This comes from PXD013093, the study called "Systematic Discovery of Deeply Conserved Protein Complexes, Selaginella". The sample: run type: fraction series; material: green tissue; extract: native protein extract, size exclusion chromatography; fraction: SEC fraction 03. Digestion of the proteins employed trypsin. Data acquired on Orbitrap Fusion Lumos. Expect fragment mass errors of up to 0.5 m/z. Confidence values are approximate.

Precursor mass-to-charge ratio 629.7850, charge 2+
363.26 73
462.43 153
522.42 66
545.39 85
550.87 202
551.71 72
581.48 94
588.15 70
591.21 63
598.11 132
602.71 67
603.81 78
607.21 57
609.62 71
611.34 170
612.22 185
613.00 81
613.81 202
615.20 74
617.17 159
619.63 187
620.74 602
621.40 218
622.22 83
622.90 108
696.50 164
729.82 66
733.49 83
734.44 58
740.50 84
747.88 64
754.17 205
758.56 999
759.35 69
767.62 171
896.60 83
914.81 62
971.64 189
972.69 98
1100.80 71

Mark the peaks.
precursor-H2O++ = 620.74, y10++ = 550.87, y9+ = 971.64, y7+ = 767.62, y6+ = 696.50, y4+ = 462.43, y9+ iso1 = 972.69, b6-H2O+ = 545.39, b9+ or y8-H2O+ = 896.60, y3+ = 363.26

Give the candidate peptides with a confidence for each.
SAEGM[Oxidation]AAYVESK
Posterior probability: 0.99

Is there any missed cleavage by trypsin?
Missed cleavages: none.

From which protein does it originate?
Dolichyl-diphosphooligosaccharide--protein glycosyltransferase subunit 3 (SELMODRAFT_90202, D8RC92), residues 155 to 166 (not unique: other genes encoding it, 1).

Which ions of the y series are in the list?
y3, y4, y6, y7, y9 and y10.

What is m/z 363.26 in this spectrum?
m/z 363.26, ion y3+, the last 3 residues (ESK), charge 1+.